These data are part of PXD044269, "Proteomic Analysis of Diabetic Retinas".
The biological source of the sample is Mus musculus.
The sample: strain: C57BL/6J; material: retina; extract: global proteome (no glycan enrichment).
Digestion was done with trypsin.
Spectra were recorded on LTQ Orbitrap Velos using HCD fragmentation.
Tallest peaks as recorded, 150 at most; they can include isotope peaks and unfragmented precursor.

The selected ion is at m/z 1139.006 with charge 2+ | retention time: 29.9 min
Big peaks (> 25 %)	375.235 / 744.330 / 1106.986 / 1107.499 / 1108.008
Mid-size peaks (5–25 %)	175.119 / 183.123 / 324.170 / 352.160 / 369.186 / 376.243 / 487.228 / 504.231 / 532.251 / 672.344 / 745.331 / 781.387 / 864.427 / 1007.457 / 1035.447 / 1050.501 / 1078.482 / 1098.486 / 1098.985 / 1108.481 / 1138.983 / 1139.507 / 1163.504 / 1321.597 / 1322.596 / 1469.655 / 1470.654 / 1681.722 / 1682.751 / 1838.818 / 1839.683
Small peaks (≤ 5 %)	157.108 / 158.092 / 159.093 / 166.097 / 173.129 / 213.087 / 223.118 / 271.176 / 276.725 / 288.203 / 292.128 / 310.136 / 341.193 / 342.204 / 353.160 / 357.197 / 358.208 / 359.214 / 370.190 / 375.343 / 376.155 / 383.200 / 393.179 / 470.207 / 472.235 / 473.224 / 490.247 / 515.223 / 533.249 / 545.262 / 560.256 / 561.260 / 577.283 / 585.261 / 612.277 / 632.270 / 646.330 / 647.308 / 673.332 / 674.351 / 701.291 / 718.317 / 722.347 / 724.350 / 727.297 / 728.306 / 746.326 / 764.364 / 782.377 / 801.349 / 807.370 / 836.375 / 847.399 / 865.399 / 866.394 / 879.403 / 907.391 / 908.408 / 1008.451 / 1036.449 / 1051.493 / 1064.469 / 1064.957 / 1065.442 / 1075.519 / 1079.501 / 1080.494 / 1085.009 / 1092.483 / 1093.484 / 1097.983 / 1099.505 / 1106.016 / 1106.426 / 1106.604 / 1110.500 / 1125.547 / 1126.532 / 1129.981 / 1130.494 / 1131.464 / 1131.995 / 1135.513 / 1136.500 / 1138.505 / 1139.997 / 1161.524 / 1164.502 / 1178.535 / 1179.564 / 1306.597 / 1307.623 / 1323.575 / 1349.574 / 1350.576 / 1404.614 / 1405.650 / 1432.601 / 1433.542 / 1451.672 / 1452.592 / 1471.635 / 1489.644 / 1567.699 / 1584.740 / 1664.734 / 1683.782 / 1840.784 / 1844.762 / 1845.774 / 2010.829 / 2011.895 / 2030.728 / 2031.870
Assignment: (+26.02)-RGEYPDYQQWM(+15.99)GFSDSIR (0.90)
PTMs: an acetaldehyde adduct on the N-terminus and oxidation on M11 | Explained intensity: 34% | Neutral mass: 2275.997 Da | Order not shown by the fragments: G2-E3, P5-D6, S14-D15
Peak assignments:
ion	m/z
y1-H2O	157.108
y1-NH3	158.092
immonium W	159.093
y1	175.119
b1	183.123
b2-NH3	223.118
y2-NH3	271.176
y2	288.203
int. GFS	292.128
a3	341.193
b3-NH3	352.160
b3-NH3 13C	353.160
y3-NH3	358.208
b3	369.186
b3 13C	370.190
y3	375.235
b4-NH3	515.223
b4	532.251
y5-NH3	560.256
y5	577.283
b5-NH3	612.277
int. PDYQQ	632.270
y6	724.350
b6-NH3	727.297
b6-NH3 13C	728.306
b6	744.330
b6 13C	745.331
y7-NH3	764.364
y7	781.387
b7	907.391
a8	1007.457
a8 13C	1008.451
b8	1035.447
b8 13C	1036.449
y9-CH4SO	1050.501
p-H2O^2+	1129.981
a9	1135.513
b9	1163.504
b9 13C	1164.502
a10	1321.597
a10 13C	1322.596
b10	1349.574
b10 13C	1350.576
b12-CH4SO	1489.644